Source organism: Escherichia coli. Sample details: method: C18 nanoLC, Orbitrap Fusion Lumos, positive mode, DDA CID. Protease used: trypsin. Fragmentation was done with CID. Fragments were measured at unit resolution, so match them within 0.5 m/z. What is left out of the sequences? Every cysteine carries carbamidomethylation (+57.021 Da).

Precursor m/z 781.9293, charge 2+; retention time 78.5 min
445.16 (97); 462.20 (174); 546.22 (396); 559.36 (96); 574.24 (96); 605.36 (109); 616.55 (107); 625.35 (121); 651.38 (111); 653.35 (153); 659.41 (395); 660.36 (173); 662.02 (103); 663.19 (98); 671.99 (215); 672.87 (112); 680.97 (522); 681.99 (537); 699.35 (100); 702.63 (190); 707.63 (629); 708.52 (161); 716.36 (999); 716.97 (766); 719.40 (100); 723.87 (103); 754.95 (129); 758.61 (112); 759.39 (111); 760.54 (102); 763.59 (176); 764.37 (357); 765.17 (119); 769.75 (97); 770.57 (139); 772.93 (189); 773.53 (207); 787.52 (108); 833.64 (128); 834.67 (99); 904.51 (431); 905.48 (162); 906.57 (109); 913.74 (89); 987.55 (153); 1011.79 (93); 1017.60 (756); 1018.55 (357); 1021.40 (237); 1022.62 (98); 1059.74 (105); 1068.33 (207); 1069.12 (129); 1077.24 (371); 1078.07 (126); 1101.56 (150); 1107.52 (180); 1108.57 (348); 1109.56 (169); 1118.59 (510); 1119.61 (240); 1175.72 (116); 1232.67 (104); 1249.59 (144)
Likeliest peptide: KGYINSLGALTGGQAL (very strong, 99%)
Modifications: none | Precursor mass error: -1.5 ppm | From protein: Isocitrate lyase (aceA, P0A9G6) | Organism: Escherichia coli | Measured neutral mass: 1561.844 Da
Annotated peaks:
445.16 (97) y5 or b4-17; 462.20 (174) b4; 546.22 (396) y6; 559.36 (96) b5-17; 574.24 (96) ?; 605.36 (109) ?; 616.55 (107) ?; 625.35 (121) ?; 651.38 (111) ?; 653.35 (153) ?; 659.41 (395) y7; 660.36 (173) y7 M+1; 662.02 (103) ?; 663.19 (98) ?; 671.99 (215) ?; 672.87 (112) ?; 680.97 (522) b14(2+); 681.99 (537) ?; 699.35 (100) ?; 702.63 (190) ?; 707.63 (629) ?; 708.52 (161) ?; 716.36 (999) b15(2+); 716.97 (766) ?; 719.40 (100) ?; 723.87 (103) ?; 754.95 (129) ?; 758.61 (112) ?; 759.39 (111) ?; 760.54 (102) ?; 763.59 (176) ?; 764.37 (357) ?; 765.17 (119) ?; 769.75 (97) ?; 770.57 (139) ?; 772.93 (189) precursor-18(2+); 773.53 (207) ?; 787.52 (108) y9; 833.64 (128) ?; 834.67 (99) ?; 904.51 (431) b9; 905.48 (162) b9 M+1; 906.57 (109) ?; 913.74 (89) ?; 987.55 (153) y11; 1011.79 (93) ?; 1017.60 (756) b10; 1018.55 (357) b10 M+1; 1021.40 (237) ?; 1022.62 (98) ?; 1059.74 (105) ?; 1068.33 (207) ?; 1069.12 (129) ?; 1077.24 (371) ?; 1078.07 (126) ?; 1101.56 (150) y12; 1107.52 (180) ?; 1108.57 (348) ?; 1109.56 (169) ?; 1118.59 (510) b11; 1119.61 (240) b11 M+1; 1175.72 (116) b12; 1232.67 (104) b13; 1249.59 (144) ?